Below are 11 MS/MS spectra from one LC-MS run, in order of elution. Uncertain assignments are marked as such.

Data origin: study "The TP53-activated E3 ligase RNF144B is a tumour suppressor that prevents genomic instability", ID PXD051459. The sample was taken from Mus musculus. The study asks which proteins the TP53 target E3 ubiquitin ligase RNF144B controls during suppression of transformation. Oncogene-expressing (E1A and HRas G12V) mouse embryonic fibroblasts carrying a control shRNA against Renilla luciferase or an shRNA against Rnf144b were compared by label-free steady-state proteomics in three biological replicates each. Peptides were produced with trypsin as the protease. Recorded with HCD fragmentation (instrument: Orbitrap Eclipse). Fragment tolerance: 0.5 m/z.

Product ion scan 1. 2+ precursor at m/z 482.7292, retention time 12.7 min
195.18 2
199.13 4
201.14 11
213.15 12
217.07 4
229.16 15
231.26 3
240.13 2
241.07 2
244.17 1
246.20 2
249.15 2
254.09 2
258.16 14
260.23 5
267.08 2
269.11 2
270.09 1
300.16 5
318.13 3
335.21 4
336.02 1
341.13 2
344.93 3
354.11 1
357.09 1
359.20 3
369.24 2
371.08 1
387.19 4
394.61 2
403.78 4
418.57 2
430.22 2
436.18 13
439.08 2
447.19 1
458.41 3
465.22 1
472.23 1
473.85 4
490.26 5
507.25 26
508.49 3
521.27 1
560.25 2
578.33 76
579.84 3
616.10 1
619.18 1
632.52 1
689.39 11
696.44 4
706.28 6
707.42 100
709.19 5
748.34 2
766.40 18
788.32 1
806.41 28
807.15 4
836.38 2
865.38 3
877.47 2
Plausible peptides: {"SAVEAATC[+57.0215]R": "99%"}
Monoisotopic mass: 963.4444 Da | Matched intensity: 66% | Organism: Mus musculus | Order not fixed by the main ion series: S1-A2, C8-R9
Fragment annotation: 240.13 -> b3-H2O | 254.09 -> y4^2+ | 258.16 -> b3 | 318.13 -> y2-NH3 | 335.21 -> y2 | 359.20 -> a4 | 369.24 -> b4-H2O | 387.19 -> b4 | 403.78 -> y7^2+ | 436.18 -> y3 | 473.85 -> precursor-H2O^2+ | 490.26 -> y4-NH3 | 507.25 -> y4 | 578.33 -> y5 | 689.39 -> y6-H2O | 707.42 -> y6 | 806.41 -> y7

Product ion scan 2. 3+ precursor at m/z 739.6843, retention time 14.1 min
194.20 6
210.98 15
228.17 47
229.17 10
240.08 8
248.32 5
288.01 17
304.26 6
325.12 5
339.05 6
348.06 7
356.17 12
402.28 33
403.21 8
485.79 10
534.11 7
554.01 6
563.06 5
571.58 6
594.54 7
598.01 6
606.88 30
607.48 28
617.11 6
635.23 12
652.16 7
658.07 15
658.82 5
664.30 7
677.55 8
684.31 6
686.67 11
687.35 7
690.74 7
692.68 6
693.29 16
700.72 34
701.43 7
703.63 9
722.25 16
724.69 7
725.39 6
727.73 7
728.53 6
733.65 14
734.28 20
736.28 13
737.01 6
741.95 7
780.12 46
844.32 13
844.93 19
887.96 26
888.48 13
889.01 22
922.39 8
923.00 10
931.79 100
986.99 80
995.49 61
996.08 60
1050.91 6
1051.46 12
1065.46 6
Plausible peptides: {"VQQSSESSGN[+0.9840]SRPQAEAAPGTK": "85%", "VQQSSESSGNSRPQ[+0.9840]AEAAPGTK": "15%"}
Positional isomers that this scan does not fully resolve.
Monoisotopic mass: 2216.0305 Da | Matched intensity: 42% | Organism: Mus musculus | Order not fixed by the main ion series: V1-Q2, G9-N10, S11-A18, P19-G20, T21-K22
Fragment annotation for the first candidate: 210.98 -> b2-NH3 | 228.17 -> b2 | 248.32 -> y2 | 356.17 -> b3 | 402.28 -> y4 | 403.21 -> y4 13C | 606.88 -> y12^2+ | 693.29 -> y14^2+ | 733.65 -> precursor-H2O^3+ | 736.28 -> y15^2+ | 780.12 -> y16^2+ | 844.32 -> y17^2+ | 887.96 -> y18^2+ | 931.79 -> y19^2+ | 995.49 -> y20^2+

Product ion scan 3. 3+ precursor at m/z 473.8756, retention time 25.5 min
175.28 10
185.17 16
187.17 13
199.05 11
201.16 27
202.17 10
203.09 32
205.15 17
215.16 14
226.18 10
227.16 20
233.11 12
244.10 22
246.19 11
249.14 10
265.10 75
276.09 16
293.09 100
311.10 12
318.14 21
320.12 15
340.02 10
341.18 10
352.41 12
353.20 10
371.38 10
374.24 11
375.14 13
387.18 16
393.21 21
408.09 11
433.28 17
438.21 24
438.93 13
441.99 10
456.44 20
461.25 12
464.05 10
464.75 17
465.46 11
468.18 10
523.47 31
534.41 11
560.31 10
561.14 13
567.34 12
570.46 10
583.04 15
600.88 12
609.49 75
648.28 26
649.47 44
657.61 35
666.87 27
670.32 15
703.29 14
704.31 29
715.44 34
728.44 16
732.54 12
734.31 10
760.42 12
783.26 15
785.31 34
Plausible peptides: {"SDGDFLHNTN[+0.9840]GNK": "95%"}
Monoisotopic mass: 1418.6062 Da | Matched intensity: 26% | Organism: Mus musculus | Order not fixed by the main ion series: G3-D4, F5-L6, N8-T9, G11-K13
Fragment annotation: 203.09 -> b2 | 244.10 -> y2-NH3 | 318.14 -> y3 | 375.14 -> b4 | 393.21 -> y7^2+ | 433.28 -> y4 | 523.47 -> y9^2+ | 609.49 -> y11^2+ | 648.28 -> y6 | 666.87 -> y12^2+ | 785.31 -> y7

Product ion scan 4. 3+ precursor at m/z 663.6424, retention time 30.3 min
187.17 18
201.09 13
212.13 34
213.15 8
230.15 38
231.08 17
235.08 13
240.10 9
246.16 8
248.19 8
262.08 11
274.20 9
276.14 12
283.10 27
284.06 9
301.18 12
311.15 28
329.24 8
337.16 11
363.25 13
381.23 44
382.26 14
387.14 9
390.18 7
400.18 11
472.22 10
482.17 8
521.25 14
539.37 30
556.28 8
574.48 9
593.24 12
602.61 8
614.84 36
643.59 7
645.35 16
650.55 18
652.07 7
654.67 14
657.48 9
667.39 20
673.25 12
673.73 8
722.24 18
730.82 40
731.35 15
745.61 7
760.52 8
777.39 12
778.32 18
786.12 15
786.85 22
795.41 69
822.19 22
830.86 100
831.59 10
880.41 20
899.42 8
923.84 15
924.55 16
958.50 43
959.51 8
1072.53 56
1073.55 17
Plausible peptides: {"AASVAEN[+0.9840]C[+57.0215]INYQQGTPHK": "75%", "AASVAENC[+57.0215]IN[+0.9840]YQQGTPHK": "20%"}
Positional isomers that this scan does not fully resolve.
Organism: Mus musculus
Fragment annotation for the first candidate: 212.13 -> b3-H2O | 230.15 -> b3 | 301.18 -> a4 | 311.15 -> b4-H2O | 329.24 -> b4 | 363.25 -> y3-H2O | 381.23 -> y3 | 400.18 -> b5 | 539.37 -> y5 | 593.24 -> y10^2+ | 667.39 -> y6 | 673.25 -> y11^2+ | 730.82 -> y12^2+ | 777.39 -> y7-H2O | 795.41 -> y7 | 830.86 -> y14^2+ | 880.41 -> y15^2+ | 899.42 -> b9-H2O | 923.84 -> y16^2+ | 958.50 -> y8 | 1072.53 -> y9 | 1073.55 -> y9 13C

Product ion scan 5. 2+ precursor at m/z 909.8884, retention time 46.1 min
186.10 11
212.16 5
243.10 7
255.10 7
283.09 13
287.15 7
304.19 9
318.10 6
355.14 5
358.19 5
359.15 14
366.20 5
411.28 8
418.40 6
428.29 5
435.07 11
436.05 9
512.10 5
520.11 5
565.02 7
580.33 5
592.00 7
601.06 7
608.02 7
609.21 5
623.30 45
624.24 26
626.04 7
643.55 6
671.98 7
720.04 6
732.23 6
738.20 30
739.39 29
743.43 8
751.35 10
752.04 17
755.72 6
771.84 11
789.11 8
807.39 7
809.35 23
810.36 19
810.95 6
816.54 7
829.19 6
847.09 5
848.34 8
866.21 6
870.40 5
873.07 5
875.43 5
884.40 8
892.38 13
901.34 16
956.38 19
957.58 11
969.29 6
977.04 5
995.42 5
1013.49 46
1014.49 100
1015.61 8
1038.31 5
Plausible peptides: {"GNAGQTNYGFAN[+0.9840]STMER": "90%"}
Monoisotopic mass: 1817.7639 Da | Matched intensity: 32% | Organism: Mus musculus | Order not fixed by the main ion series: G1-A3, G4-Q5, T6-Y8, S13-T14, E16-R17
Fragment annotation: 243.10 -> b3 | 283.09 -> b4-NH3 | 287.15 -> y2-NH3 | 304.19 -> y2 | 411.28 -> b5-NH3 | 428.29 -> b5 | 435.07 -> y3 | 623.30 -> y5 | 738.20 -> y6 | 751.35 -> y13-H2O^2+ | 809.35 -> y7 | 956.38 -> y8 | 995.42 -> y9-H2O | 1013.49 -> y9

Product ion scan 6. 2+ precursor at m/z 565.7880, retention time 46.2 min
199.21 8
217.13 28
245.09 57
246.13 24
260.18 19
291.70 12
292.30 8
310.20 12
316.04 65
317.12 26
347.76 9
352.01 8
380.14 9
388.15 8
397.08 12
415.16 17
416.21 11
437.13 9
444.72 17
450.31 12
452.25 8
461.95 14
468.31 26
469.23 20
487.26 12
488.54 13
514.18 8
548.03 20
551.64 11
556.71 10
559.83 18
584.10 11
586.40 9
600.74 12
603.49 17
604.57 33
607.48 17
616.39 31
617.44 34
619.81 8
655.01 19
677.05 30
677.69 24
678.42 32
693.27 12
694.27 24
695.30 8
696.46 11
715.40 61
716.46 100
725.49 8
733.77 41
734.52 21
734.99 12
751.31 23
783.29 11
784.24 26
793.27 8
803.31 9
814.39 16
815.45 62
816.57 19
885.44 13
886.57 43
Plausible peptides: {"DEAVVEQ[+0.9840]IAR": "85%"}
Monoisotopic mass: 1129.5615 Da | Matched intensity: 35% | Organism: Mus musculus | Order not fixed by the main ion series: D1-E2, E6-I8, A9-R10
Fragment annotation: 217.13 -> a2 | 245.09 -> b2 | 316.04 -> b3 | 397.08 -> b4-H2O | 415.16 -> b4 | 514.18 -> b5 | 556.71 -> precursor-H2O^2+ | 617.44 -> y5 | 716.46 -> y6 | 815.45 -> y7 | 816.57 -> y7 13C | 885.44 -> b8 | 886.57 -> y8

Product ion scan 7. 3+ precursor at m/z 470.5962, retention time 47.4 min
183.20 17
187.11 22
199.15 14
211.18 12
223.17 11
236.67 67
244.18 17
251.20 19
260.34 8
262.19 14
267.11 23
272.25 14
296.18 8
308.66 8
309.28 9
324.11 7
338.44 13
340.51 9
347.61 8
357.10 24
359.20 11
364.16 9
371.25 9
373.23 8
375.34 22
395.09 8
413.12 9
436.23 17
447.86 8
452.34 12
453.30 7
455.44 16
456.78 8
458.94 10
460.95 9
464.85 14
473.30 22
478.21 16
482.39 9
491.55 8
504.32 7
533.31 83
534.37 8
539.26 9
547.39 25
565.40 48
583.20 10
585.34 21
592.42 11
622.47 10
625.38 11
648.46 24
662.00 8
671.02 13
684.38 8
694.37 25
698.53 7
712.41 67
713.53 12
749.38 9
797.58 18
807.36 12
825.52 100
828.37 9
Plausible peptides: {"SLHGSTELLPLSR": "99%"}
Monoisotopic mass: 1408.7674 Da | Matched intensity: 35% | Organism: Mus musculus | Order not fixed by the main ion series: L2-S5, T6-E7, S12-R13
Fragment annotation: 183.20 -> b2-H2O | 236.67 -> y4^2+ | 244.18 -> y2-H2O | 262.19 -> y2 | 375.34 -> y3 | 482.39 -> b5 | 585.34 -> y5 | 662.00 -> y12^2+ | 684.38 -> a7 | 694.37 -> b7-H2O | 698.53 -> y6 | 712.41 -> b7 | 713.53 -> b7 13C | 825.52 -> b8

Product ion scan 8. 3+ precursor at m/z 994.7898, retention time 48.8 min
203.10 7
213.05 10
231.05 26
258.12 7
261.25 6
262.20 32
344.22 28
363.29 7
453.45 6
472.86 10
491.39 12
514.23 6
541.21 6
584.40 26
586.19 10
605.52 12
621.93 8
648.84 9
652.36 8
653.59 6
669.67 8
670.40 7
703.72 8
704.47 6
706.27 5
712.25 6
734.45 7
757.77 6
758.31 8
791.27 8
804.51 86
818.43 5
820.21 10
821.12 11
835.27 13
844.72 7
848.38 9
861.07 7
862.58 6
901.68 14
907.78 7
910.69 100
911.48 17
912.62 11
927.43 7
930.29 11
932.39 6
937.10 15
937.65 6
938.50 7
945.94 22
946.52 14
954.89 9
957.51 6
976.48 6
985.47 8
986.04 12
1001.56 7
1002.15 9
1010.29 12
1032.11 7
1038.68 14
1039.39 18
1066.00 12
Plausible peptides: {"TELFSQEQQAPDPSQGAPNTNHN[+0.9840]LDSR": "70%", "TELFSQEQQAPDPSQGAPNTN[+0.9840]HNLDSR": "15%"}
Positional isomers that this scan does not fully resolve.
Organism: Mus musculus
Fragment annotation for the first candidate: 203.10 -> a2 | 213.05 -> b2-H2O | 231.05 -> b2 | 262.20 -> y2 | 344.22 -> b3 | 491.39 -> b4 | 605.52 -> y5 | 648.84 -> y12^2+ | 706.27 -> b6 | 804.51 -> y15^2+ | 818.43 -> b7-NH3 | 835.27 -> b7 or b15-H2O^2+ | 862.58 -> y16^2+ | 910.69 -> y17^2+ | 946.52 -> y18^2+ or b8-NH3 | 957.51 -> y8

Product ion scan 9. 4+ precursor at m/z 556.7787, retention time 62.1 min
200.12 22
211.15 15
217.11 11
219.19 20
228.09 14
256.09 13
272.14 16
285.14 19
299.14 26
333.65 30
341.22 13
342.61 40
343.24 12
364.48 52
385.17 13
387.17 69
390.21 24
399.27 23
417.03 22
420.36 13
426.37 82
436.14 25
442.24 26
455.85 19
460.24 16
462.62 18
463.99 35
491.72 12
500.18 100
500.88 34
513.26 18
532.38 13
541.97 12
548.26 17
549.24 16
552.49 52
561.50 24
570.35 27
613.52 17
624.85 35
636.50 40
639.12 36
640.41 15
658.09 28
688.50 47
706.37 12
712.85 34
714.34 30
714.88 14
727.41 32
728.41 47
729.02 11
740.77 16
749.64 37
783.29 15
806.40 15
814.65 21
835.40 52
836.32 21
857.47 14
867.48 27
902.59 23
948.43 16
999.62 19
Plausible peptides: {"RN[+0.9840]GMHSLIATGHLFSVDPDR": "95%"}
Monoisotopic mass: 2223.0855 Da | Matched intensity: 43% | Organism: Mus musculus | Order not fixed by the main ion series: R1-N2, G3-M4, A9-T10, S15-D17, P18-R20
Fragment annotation: 272.14 -> b2 | 299.14 -> b5^2+ | 342.61 -> b6^2+ | 387.17 -> y3 | 399.27 -> b7^2+ | 426.37 -> b12^3+ | 442.24 -> b4-H2O | 455.85 -> b8^2+ | 460.24 -> b4 | 463.99 -> b13^3+ | 541.97 -> b10^2+ | 552.49 -> precursor-H2O^4+ | 561.50 -> b11-H2O^2+ | 570.35 -> b11^2+ | 613.52 -> b17^3+ or y11-H2O^2+ | 639.12 -> b12^2+ | 658.09 -> y12^2+ | 688.50 -> y6 | 714.34 -> y13^2+ | 814.65 -> y15^2+ | 835.40 -> y7 | 836.32 -> y7 13C | 948.43 -> y8 or y17^2+

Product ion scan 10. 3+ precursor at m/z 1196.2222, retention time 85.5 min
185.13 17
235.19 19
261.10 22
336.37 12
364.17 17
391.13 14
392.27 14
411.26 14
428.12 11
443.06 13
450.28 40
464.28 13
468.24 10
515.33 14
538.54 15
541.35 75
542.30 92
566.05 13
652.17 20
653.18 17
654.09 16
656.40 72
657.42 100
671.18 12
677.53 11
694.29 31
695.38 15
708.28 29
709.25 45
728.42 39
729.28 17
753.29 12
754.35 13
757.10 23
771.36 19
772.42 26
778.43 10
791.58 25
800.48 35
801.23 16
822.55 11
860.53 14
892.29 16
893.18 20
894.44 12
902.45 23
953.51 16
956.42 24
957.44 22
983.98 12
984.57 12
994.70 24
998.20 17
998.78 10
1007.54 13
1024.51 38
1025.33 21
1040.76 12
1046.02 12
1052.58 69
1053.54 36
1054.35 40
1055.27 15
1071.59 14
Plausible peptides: {"RSAAEMYGSVPEHPSPSPLLSSSFDLDYDFQR via the M+1 peak": "55%"}
Fragment annotation: 450.28 -> y3 | 515.33 -> b5 | 728.42 -> y5 | 729.28 -> y5 13C | 757.10 -> b14^2+ | 800.48 -> b15^2+ | 953.51 -> b9 | 956.42 -> y7 | 1024.51 -> y27^3+ or a10 | 1052.58 -> b10 | 1053.54 -> b10 13C | 1054.35 -> b20^2+ | 1071.59 -> y8

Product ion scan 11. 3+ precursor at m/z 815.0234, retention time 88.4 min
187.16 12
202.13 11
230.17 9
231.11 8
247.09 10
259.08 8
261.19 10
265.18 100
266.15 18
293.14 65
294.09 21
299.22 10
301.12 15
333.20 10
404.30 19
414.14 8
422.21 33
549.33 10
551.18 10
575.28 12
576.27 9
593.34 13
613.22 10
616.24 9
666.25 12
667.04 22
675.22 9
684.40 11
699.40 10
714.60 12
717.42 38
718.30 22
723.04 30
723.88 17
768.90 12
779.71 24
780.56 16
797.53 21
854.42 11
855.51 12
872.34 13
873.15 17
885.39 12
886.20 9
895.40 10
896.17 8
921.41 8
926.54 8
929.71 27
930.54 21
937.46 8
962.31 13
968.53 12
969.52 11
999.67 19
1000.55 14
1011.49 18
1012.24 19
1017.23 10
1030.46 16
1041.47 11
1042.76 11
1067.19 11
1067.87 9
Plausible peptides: {"YEEYDNAIITMMN[+0.9840]HPTDAWK": "55%", "YEEYDN[+0.9840]AIITMMNHPTDAWK": "35%"}
Positional isomers that this scan does not fully resolve.
Fragment annotation for the first candidate: 265.18 -> a2 | 293.14 -> b2 | 333.20 -> y2 | 404.30 -> y3 | 422.21 -> b3 | 616.24 -> y10^2+ | 667.04 -> y11^2+ | 699.40 -> y6-H2O | 717.42 -> y6 | 718.30 -> y6 13C | 854.42 -> y7 | 885.39 -> b7 | 886.20 -> b7 13C | 1011.49 -> y17^2+ or b17-H2O^2+